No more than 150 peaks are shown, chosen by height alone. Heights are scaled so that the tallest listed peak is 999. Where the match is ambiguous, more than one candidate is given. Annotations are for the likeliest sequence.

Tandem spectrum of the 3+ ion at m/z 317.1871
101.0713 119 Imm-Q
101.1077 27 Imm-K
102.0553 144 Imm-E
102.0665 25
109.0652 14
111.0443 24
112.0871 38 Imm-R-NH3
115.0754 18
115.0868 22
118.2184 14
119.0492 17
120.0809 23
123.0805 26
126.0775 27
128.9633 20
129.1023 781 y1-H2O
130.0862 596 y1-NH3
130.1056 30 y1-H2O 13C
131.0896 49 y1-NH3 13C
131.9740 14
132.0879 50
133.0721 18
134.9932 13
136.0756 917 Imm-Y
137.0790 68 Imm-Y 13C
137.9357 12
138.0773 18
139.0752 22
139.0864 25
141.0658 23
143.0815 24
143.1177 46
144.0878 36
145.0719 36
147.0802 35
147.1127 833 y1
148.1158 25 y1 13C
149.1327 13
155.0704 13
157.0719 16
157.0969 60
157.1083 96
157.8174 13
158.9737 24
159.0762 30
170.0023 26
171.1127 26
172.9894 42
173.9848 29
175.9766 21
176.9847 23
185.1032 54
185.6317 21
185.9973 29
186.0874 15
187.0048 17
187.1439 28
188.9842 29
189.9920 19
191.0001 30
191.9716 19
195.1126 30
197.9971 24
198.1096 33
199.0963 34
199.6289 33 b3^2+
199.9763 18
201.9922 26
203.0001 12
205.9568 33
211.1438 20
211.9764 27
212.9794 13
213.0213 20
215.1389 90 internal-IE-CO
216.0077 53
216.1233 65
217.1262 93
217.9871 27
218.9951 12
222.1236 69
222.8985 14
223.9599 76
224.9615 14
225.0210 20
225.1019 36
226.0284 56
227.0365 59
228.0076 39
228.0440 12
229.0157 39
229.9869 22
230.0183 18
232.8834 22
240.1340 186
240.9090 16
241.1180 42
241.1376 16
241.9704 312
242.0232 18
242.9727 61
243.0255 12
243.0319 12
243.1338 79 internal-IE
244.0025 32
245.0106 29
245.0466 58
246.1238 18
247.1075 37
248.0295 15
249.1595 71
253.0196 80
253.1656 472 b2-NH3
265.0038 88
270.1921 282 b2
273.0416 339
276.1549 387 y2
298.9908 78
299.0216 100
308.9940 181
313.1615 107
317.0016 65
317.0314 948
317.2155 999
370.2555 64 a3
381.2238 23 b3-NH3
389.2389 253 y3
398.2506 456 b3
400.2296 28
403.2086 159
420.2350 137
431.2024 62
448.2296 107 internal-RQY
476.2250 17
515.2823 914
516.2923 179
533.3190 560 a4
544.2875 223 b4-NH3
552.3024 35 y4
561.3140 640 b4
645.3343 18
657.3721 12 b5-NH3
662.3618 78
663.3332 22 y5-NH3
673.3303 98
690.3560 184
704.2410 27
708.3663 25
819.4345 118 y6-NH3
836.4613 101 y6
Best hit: IRQYIEK
P(correct): 99%
Modifications: none
Monoisotopic mass: 948.5393 Da
Error: +0.2 ppm
Share of listed intensity explained: 48%
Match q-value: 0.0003
From protein: Small ribosomal subunit protein uS3 (rpsC, P73314)
Residues: 39-45
Organism: Synechocystis sp.

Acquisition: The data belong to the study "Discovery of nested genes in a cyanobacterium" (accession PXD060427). Taxonomy: Synechocystis sp. PCC 6803. The study combined ribosome profiling and deep proteomics to identify nested genes in the cyanobacterium Synechocystis sp. PCC 6803. FLAG-tagged proteins, including nested-gene products and their host-gene products, with sfGFP-FLAG as control, were expressed from a rhamnose-inducible plasmid and subjected to anti-FLAG co-immunoprecipitation in triplicate. Conditions of this sample: strain: PCC 6803 wild type; material: cells; genotype: wild type carrying rhamnose-inducible FLAG-tagged protein plasmid; medium: CD medium, high-density cultivation; time: 24 h after rhamnose induction; extract: anti-FLAG co-immunoprecipitation eluate. The sample was digested using trypsin. Spectra were acquired on Q Exactive HF. Charge deconvolution was applied to those fragments whose charge was readable.